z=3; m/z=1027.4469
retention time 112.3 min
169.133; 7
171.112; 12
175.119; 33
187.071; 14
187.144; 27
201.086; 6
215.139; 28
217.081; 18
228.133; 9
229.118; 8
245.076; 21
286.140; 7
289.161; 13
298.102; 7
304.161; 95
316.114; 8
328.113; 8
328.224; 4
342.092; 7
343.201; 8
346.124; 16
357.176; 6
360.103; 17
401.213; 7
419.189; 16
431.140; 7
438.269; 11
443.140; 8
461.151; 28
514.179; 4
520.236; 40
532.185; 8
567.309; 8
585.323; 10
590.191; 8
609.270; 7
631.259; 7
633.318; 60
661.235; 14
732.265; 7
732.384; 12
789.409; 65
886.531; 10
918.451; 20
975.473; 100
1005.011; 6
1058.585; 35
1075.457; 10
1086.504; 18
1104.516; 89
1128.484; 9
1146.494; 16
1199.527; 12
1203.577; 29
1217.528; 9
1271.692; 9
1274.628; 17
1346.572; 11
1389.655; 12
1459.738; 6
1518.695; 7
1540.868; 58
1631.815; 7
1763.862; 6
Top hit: TILGAEMEDDAAETDEDAVEGEGVLTDER
Assignment confidence: secure
Elemental formula: C124H198N32O57S; Bonds covered: 21 of 28; Protein: DNA gyrase subunit A (gyrA, Q5LRS4); Protein positions: 767-795; Precursor neutral mass: 3079.319 Da; Order not fixed by the main ion series: T1-I2, G4-E6, M7-D10, T14-D15
Labelled peaks: 975.473 -> y9, 304.161 -> y2, 1104.516 -> y10, 789.409 -> y7, 633.318 -> y5, 520.236 -> y4, 175.119 -> y1, 1203.577 -> y11, 461.151 -> internal TDED, 215.139 -> b2, 187.144 -> a2, 245.076 -> internal ED, 918.451 -> y8, 217.081 -> internal TD, 1086.504 -> y10-H2O, 360.103 -> internal EDD, 1274.628 -> y12, 419.189 -> y3, 1146.494 -> b11, 346.124 -> internal ETD, 187.071 -> internal DA, 1389.655 -> y13, 732.384 -> y6, 1199.527 -> b12-H2O, 171.112 -> internal LG, 438.269 -> b5-H2O, 1346.572 -> b13, 1075.457 -> b10, 585.323 -> b6, 1128.484 -> b11-H2O, 1217.528 -> b12, 567.309 -> b6-H2O, 316.114 -> internal EDA, 328.113 -> internal ETD-H2O, 229.118 -> internal VE, 286.140 -> internal DAV, 431.140 -> internal EDDA, 1518.695 -> y14, 342.092 -> internal EDD-H2O, 298.102 -> internal EDA-H2O, 357.176 -> internal AVEG, 201.086 -> internal AE, 328.224 -> b3

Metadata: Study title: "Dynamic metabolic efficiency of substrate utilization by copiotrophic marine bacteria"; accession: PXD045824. Organisms in this study: Alteromonas macleodii and Ruegeria pomeroyi DSS-3. Experimental condition: strain: DSS-3; material: cells; medium: acetate. The proteins were cleaved with trypsin. The peptides were measured on Orbitrap Fusion.